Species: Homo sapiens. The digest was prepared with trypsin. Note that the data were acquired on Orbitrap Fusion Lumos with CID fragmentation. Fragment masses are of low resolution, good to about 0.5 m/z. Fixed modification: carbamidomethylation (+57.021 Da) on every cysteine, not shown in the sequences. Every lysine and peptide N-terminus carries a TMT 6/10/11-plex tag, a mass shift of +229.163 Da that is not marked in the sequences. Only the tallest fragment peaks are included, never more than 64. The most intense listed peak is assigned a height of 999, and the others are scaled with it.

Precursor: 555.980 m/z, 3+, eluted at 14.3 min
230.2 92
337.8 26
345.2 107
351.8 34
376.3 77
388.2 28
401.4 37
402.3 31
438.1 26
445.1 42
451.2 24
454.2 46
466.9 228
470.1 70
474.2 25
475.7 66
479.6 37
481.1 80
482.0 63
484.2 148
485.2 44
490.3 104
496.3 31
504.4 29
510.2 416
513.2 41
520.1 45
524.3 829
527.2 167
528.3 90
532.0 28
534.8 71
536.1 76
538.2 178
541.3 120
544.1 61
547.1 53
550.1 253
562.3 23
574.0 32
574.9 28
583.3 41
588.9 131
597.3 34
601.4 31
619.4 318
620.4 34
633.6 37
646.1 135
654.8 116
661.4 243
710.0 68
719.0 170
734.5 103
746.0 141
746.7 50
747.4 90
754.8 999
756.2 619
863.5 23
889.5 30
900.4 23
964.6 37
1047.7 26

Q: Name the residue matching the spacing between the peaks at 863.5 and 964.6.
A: Peak-to-peak difference 101.1; matches threonine (T), residue mass 101.0.

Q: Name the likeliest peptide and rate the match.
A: DKTEDENK
Probability correct: 99%

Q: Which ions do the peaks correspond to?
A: b1 = 345.2, b2 2+ = 351.8, y1 = 376.3, b4 2+ = 466.9, y2 = 490.3, b5 2+ = 524.3, parent-H2O 3+ = 550.1, b6 2+ = 588.9, y3-H2O = 601.4, y3 = 619.4, y3 iso1 = 620.4, b7 2+ = 646.1, y7 2+ = 661.4, y4 = 734.5, y5 = 863.5, y6 = 964.6, b5 = 1047.7

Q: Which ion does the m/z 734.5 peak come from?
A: Peak at m/z 734.5, assigned y4: the last 4 residues (DENK), charge 1+.

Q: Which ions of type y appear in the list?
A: y1, y2, y3, y4, y5, y6 and y7.